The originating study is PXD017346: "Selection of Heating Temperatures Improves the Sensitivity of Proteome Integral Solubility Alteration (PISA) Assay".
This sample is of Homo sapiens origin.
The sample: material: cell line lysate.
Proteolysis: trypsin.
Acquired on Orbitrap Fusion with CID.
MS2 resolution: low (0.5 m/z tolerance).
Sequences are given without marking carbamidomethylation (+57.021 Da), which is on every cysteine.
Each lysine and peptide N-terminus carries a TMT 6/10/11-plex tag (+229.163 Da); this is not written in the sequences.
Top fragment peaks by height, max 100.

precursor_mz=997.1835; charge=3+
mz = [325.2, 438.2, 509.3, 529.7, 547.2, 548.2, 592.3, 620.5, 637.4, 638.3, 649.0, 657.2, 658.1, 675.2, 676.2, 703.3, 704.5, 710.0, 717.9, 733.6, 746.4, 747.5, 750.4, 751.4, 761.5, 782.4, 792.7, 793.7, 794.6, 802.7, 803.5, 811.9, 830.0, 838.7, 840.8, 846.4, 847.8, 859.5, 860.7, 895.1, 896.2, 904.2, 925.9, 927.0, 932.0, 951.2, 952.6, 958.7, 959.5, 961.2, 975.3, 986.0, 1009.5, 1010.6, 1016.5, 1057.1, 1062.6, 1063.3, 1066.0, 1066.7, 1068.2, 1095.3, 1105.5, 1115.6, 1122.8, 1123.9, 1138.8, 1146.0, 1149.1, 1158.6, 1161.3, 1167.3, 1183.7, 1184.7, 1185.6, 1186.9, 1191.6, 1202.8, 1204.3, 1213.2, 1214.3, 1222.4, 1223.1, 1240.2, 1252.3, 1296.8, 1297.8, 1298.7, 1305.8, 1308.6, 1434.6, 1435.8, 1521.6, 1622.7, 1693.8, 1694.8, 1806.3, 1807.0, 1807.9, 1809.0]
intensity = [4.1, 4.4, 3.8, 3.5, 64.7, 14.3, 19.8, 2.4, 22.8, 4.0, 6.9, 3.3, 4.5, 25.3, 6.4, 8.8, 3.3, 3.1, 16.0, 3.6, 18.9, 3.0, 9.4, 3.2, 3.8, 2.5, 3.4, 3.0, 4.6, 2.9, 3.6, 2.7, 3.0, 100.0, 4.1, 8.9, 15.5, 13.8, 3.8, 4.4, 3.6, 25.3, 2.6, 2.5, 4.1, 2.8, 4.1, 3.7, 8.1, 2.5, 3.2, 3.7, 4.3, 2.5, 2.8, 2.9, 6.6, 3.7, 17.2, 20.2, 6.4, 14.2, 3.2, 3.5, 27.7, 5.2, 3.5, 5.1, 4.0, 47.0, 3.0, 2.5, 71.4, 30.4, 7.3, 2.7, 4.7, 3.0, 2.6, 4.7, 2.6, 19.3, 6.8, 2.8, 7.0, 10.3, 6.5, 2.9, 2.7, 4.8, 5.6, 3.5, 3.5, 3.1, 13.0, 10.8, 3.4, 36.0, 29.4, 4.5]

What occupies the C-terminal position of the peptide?
The residue is arginine (R).

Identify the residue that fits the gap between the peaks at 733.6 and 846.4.
A difference of 112.8 is observed; it matches leucine or isoleucine (L/I), residue mass 113.1.

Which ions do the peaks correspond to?
* 547.2 = y(5)
* 675.2 = y(6)
* 746.4 = y(7)
* 859.5 = y(8)
* 958.7 = y(9)
* 1183.7 = y(11)
* 1296.8 = y(12)
* 649.0 = y(12)(2+)
* 620.5 = b(3)
* 733.6 = b(4)
* 846.4 = b(5)
* 1062.6 = b(7)
* 1191.6 = b(8)
* 1434.6 = b(10)
* 717.9 = b(10)(2+)
* 1622.7 = b(12)
* 811.9 = b(12)(2+)
* 1693.8 = b(13)
* 847.8 = b(13)(2+)
* 1807.0 = b(14)
* 904.2 = b(14)(2+)
* 952.6 = b(15)(2+)
* 1016.5 = b(16)(2+)
* 1066.0 = b(17)(2+)
* 1122.8 = b(18)(2+)
* 1158.6 = b(19)(2+)
* 1222.4 = b(20)(2+)
* 838.7 = b(13)-H2O(2+)
* 592.3 = a(3) or y(11)(2+)
* 548.2 = y(5) 13C
* 676.2 = y(6) 13C
* 747.5 = y(7) 13C
* 1184.7 = y(11) 13C
* 1297.8 = y(12) 13C
* 1435.8 = b(10) 13C
* 1694.8 = b(13) 13C
* 1807.9 = b(14) 13C

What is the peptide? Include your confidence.
FQDLLSEENESTALPQVLAQPSTSR
P(correct): 99%

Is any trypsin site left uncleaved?
No missed sites.

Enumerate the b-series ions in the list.
b3, b4, b5, b7, b8, b10, b12, b13, b14, b15, b16, b17, b18, b19 and b20.